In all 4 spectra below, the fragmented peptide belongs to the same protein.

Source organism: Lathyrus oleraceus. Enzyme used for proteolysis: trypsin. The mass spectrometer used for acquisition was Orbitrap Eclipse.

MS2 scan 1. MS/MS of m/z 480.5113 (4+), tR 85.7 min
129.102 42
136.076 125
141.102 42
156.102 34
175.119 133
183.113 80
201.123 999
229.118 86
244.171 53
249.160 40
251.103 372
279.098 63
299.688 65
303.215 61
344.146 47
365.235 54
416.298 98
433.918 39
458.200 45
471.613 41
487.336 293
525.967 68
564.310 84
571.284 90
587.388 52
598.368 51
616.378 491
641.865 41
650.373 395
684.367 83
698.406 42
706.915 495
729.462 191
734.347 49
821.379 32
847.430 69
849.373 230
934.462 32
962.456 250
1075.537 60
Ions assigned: 136.076 [imm(Y)] | 175.119 [y1] | 201.123 [a2] | 229.118 [b2] | 244.171 [y4^2+] | 251.103 [int. DY-CO] | 279.098 [int. DY] | 299.688 [y5-H2O^2+] | 303.215 [y2] | 344.146 [b3] | 365.235 [y6^2+] | 416.298 [y3] | 433.918 [y11^3+] | 458.200 [int. GRDE] | 471.613 [y12^3+] | 487.336 [y4] | 525.967 [y13^3+] | 564.310 [y14^3+] | 598.368 [y5-H2O] | 616.378 [y5] | 641.865 [y11-NH3^2+] | 650.373 [y11^2+] | 698.406 [y12-NH3^2+] | 706.915 [y12^2+] | 729.462 [y6]
Sequence: DLDYIGRDELLEALKR [firm]

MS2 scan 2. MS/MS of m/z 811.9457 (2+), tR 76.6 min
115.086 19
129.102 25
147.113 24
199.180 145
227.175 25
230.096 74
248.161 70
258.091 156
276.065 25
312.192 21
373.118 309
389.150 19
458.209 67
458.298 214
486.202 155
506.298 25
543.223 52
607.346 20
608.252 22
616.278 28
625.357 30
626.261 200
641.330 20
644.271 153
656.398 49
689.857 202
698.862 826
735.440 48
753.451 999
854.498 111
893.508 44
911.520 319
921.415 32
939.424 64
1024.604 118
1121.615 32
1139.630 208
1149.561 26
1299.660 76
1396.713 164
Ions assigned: 129.102 [y1-H2O] | 147.113 [y1] | 199.180 [a2] | 227.175 [b2] | 230.096 [int. PC[Carbamidomethyl]-CO] | 248.161 [y2] | 258.091 [int. PC[Carbamidomethyl]] | 276.065 [int. C[Carbamidomethyl]D] | 312.192 [int. TPL] | 373.118 [int. PC[Carbamidomethyl]D] | 389.150 [int. C[Carbamidomethyl]DL] | 458.298 [y4] | 486.202 [int. IPC[Carbamidomethyl]D] | 506.298 [int. PPTPL] | 543.223 [int. PC[Carbamidomethyl]DLG] | 607.346 [int. PPTPLT] | 641.330 [y12-H2O^2+] | 644.271 [int. PC[Carbamidomethyl]DLGT] | 656.398 [y6] | 689.857 [y13-H2O^2+] | 698.862 [y13^2+] | 735.440 [y7-H2O] | 753.451 [y7] | 854.498 [y8] | 893.508 [y9-H2O] | 911.520 [y9] | 1024.604 [y10] | 1121.615 [y11-H2O] | 1139.630 [y11] | 1299.660 [y12] | 1396.713 [y13]
Sequence: LIPC[Carbamidomethyl]DLGTPPTPLTK [firm]

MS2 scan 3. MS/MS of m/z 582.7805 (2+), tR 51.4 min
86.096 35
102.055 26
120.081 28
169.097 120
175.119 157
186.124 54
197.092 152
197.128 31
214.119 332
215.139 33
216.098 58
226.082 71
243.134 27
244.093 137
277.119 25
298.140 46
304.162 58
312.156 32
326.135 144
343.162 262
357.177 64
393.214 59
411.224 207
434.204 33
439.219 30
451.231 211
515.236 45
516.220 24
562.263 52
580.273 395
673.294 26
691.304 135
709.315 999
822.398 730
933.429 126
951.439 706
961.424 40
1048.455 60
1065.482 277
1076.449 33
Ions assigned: 86.096 [imm(L/I)] | 102.055 [imm(E)] | 120.081 [imm(F)] | 175.119 [y1] | 186.124 [a2] | 197.092 [b2-NH3] | 214.119 [b2] | 215.139 [int. EL-CO] | 216.098 [int. NE-CO] | 226.082 [int. NE-H2O] | 243.134 [int. EL] | 244.093 [int. NE] | 277.119 [int. EF] | 304.162 [y2] | 326.135 [b3-NH3] | 343.162 [b3] | 357.177 [int. NEL] | 434.204 [y3-NH3] | 439.219 [b4-NH3] | 451.231 [y3] | 562.263 [y4-H2O] | 580.273 [y4] | 691.304 [y5-H2O] | 709.315 [y5] | 822.398 [y6] | 933.429 [y7-H2O] | 951.439 [y7] | 1048.455 [y8-NH3] | 1065.482 [y8]
Sequence: VNELEEFER [firm]

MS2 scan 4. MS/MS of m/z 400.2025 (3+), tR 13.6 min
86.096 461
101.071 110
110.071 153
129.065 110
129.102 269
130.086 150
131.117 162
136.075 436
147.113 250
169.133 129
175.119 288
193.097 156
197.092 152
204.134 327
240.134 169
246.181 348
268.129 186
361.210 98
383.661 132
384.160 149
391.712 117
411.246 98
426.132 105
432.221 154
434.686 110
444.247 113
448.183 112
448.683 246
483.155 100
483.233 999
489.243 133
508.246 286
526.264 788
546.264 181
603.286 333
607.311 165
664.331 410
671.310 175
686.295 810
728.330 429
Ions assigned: 86.096 [imm(L/I)] | 175.119 [y1] | 432.221 [y4] | 483.233 [b5] | 489.243 [y5] | 546.264 [y6] | 603.286 [y7]
Sequence: RGGPDIGGGGAER [firm]
Likely also present: AGYM[Oxidation]DVK, 2+, precursor 400.19. Ions: 129.065 [b2] | 147.113 [y1] | 246.181 [y2] | 361.210 [y3] | 508.246 [y4] | 671.310 [y5] | 728.330 [y6]

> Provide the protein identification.
Inactive ATP-dependent zinc metalloprotease FTSHI 4 (KIW84_051984, A0A9D4WMH4, Pisum sativum).

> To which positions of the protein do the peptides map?
VNELEEFER (86-94), LIPCDLGTPPTPLTK (258-272), RGGPDIGGGGAER (411-423), DLDYIGRDELLEALKR (533-548).

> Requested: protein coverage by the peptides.
The peptides cover 53 of the 842 residues, i.e. 6%.